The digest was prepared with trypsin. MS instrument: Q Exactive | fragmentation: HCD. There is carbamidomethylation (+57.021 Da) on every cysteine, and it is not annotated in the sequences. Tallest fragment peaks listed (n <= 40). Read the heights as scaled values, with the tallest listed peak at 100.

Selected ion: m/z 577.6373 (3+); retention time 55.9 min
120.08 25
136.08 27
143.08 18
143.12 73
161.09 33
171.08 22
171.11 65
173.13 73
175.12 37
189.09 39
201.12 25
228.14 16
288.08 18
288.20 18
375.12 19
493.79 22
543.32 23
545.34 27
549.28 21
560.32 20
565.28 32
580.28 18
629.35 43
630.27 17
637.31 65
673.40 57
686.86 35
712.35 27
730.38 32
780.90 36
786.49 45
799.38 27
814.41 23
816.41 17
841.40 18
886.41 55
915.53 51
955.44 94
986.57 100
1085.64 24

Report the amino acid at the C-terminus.
Arginine, R.

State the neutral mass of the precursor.
Result 1729.890 Da; calc: (m/z − 1.00728) × 3.

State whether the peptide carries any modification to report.
The answer is no.

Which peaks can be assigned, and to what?
  175.12 y1
  288.20 y2
  545.34 y4
  673.40 y5
  786.49 y6
  915.53 y7
  986.57 y8
  493.79 y8(2+)
  1085.64 y9
  543.32 y9(2+)
  629.35 y11(2+)
  686.86 y12(2+)
  730.38 y13(2+)
  780.90 y14(2+)
  816.41 y15(2+)
  171.11 b2
  143.12 a2
  161.09 internal-TS-CO
  171.08 internal-TS-H2O
  189.09 internal-TS
  288.08 internal-DGD
  375.12 internal-SDGD

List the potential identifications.
VATSDGDVAELQEKLR
Confidence: very high, 99%

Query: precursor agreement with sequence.
The mass error is +3.1 ppm, as the calculated m/z is 577.6355.

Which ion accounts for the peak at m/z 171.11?
m/z 171.11 is assigned as b2, that is, the first 2 residues (VA), charge 1+.

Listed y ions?
y1, y2, y4, y5, y6, y7, y8, y9, y11, y12, y13, y14 and y15.